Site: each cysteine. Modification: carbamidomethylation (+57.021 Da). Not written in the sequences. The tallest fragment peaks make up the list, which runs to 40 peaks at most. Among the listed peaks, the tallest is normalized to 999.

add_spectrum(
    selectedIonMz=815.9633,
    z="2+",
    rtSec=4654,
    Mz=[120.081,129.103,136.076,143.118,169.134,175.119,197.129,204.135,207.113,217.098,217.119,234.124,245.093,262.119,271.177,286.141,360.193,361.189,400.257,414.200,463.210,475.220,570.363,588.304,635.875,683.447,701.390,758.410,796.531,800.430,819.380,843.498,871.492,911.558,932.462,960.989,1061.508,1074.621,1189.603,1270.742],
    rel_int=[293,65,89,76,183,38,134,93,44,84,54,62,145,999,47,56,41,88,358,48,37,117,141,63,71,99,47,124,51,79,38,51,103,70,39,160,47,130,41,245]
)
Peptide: FNVPVYDILGLPVGK (0.99)
Modifications: none
Molecular formula: C79H123N17O20
Intensity explained: 75%
Bond coverage: 9 of 14
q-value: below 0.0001
Measured neutral mass: 1629.912 Da
Identified fragments:
- 120.081: imm. F
- 129.103: y1-H2O
- 136.076: imm. Y
- 169.134: int(VP-CO)
- 197.129: int(VP)
- 204.135: y2
- 234.124: a2
- 245.093: b2-NH3
- 262.119: b2
- 360.193: int(PVY)
- 361.189: b3
- 400.257: y4
- 475.220: int(PVYD)
- 570.363: y6
- 588.304: int(PVYDI)
- 635.875: y12^2+
- 683.447: y7
- 701.390: int(PVYDIL)
- 796.531: y8
- 911.558: y9
- 1074.621: y10
- 1270.742: y12

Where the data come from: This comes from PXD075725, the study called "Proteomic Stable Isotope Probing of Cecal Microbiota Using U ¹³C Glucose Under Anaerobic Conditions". enzyme=trypsin. Instrument and fragmentation method: Orbitrap Fusion Lumos, HCD.